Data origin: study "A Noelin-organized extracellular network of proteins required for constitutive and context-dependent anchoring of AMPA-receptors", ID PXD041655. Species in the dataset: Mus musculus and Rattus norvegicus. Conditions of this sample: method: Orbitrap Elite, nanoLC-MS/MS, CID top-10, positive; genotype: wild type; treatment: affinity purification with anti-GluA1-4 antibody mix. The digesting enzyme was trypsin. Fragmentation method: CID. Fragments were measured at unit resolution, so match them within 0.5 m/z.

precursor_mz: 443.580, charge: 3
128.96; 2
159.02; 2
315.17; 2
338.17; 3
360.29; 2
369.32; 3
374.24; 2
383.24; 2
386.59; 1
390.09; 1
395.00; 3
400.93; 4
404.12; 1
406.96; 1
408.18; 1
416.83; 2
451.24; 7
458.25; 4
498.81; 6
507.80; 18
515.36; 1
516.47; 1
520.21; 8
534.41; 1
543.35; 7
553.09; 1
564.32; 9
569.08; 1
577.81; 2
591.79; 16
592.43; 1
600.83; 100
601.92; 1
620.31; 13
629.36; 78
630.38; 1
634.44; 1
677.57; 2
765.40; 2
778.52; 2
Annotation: y2 +YR (338.17), y3 +L (451.24), y4 +L (564.32), y6 +TL (778.52), y7++ +H (458.25), y8++ +V (507.80), y9++ +A (543.35), y10++ +N[+0.9840] (600.83), y10+++ (400.93), y11++ +G (629.36), b8 (765.40), b8++ (383.24), b11++ +LLY (577.81), y8-H2O++ (498.81), y10-H2O++ (591.79), y11-H2O++ (620.31), b8-H2O++ (374.24)
ID: AGN[+0.9840]AVHTLLLYR [98%]
Mods: deamidation on N3
Explained intensity: 86%
Bond coverage: 10 of 11
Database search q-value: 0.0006